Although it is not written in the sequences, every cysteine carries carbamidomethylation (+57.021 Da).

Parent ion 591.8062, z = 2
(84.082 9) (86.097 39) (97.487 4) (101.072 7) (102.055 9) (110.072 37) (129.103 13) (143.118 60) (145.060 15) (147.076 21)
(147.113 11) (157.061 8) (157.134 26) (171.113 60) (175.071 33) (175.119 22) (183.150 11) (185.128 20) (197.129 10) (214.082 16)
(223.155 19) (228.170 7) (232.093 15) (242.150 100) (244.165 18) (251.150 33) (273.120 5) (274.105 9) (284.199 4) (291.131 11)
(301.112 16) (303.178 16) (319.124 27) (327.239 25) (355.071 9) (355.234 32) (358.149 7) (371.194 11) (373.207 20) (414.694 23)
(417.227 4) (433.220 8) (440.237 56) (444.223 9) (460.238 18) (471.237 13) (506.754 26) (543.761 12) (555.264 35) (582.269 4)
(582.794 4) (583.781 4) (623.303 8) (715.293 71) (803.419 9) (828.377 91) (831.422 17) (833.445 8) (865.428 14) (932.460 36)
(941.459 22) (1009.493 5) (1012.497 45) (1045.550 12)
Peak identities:
imm. L/I 86.097
imm. Q 101.072
imm. H 110.072
a2 143.118
internal AI-CO 157.134
b2 171.113
y1 175.119
internal AI 185.128
b3 242.150
internal VAI 284.199
y2 303.178
a4 327.239
b4 355.234
y5++ 358.149
y6++ 414.694
y3 440.237
y7++ 471.237
y8++ 506.754
y4 555.264
y5 715.293
y6 828.377
y7 941.459
y8 1012.497
Matches:
* AVAILCN(deam)HQR 99%
Elemental formula: C49H83N17O15S
Monoisotopic mass: 1181.5975 Da
Bond coverage: 8 of 9
Protein: DNA topoisomerase 1 (TOP1, P11387)
Protein positions: 625-634
Order taken from the database: A1-V2

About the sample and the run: organism=Homo sapiens. Sample details: strain: U2OS; extract: His10-SUMO-2 conjugate purification (denaturing). Proteins were proteolysed with trypsin. Fragmentation by HCD.